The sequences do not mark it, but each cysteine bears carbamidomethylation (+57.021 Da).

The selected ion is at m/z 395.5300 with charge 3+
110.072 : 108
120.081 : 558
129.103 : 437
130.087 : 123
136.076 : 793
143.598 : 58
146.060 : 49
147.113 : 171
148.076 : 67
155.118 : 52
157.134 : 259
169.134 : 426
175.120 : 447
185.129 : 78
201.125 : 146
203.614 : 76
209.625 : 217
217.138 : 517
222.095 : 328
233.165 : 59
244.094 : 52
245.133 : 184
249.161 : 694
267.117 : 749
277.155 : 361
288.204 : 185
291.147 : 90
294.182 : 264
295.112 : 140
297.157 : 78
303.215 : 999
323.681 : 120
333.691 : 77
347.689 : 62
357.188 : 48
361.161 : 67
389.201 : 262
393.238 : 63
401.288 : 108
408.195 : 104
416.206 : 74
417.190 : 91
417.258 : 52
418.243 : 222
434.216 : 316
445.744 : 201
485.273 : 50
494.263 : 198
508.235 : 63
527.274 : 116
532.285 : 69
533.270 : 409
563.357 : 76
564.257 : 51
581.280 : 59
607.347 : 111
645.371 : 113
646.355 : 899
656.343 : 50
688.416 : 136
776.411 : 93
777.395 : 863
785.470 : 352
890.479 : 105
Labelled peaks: y1 = 175.120, y2 = 303.215, y3 = 418.243, y3++ = 209.625, y4 = 533.270, y5 = 646.355, y5++ = 323.681, y6 = 777.395, y6++ = 389.201, y7 = 890.479, y7++ = 445.744, y8++ = 527.274, b2 = 295.112, b3 = 408.195, y2-NH3++ = 143.598, a2 = 267.117, LM-CO internal = 217.138, LM internal = 245.133, YL-CO internal = 249.161, YL internal = 277.155, imm(Y) = 136.076
Best candidate: MYLMLDN[Deamidated]KR
Probability: 0.90
Alternatives: none
Modifications: deamidation on N7
Formula: C51H85N13O15S2
Calculated mass: 1183.5730 Da
Matched intensity: 59%
From protein: Signal transducer and activator of transcription 1-alpha/beta (STAT1, P42224)
Species: Homo sapiens
Order taken from the database: none

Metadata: In terms of species, the sample is from Homo sapiens. Proteins were digested with trypsin. Fragmented using HCD.